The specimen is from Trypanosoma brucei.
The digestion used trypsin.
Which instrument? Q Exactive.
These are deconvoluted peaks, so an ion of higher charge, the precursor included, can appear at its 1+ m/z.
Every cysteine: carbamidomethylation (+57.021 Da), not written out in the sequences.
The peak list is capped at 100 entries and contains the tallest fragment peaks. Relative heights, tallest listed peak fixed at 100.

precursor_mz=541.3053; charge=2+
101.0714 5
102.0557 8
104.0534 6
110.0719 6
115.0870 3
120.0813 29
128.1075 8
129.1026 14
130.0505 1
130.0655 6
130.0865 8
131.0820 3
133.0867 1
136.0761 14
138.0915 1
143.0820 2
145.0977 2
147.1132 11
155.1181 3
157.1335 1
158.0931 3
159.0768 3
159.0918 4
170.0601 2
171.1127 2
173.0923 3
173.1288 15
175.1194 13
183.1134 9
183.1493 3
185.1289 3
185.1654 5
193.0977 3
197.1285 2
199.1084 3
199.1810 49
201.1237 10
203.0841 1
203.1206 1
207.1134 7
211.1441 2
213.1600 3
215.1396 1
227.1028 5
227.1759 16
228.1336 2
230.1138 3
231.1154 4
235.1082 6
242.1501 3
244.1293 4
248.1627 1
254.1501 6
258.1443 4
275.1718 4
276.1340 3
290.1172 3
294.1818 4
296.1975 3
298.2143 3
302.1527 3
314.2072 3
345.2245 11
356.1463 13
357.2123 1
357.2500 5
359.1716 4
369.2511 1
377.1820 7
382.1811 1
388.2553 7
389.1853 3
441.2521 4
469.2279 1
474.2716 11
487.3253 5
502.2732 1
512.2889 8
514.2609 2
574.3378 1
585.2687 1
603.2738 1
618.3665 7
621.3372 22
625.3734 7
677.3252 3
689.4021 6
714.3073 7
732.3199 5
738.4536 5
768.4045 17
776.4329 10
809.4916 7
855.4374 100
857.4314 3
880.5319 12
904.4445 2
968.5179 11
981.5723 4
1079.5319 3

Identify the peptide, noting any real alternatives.
LLSFFEGLR (confidence 0.99)

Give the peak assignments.
- 175.12: y1
- 345.22: y3
- 474.27: y4
- 621.34: y5
- 768.40: y6
- 855.44: y7
- 968.52: y8
- 227.18: b2
- 314.21: b3
- 158.09: y1-NH3
- 296.20: b3-H2O
- 199.18: a2
- 171.11: internal GL
- 173.13: internal LS-CO
- 183.11: internal LS-H2O
- 201.12: internal LS
- 207.11: internal SF-CO
- 235.11: internal SF
- 102.06: Imm-E
- 120.08: Imm-F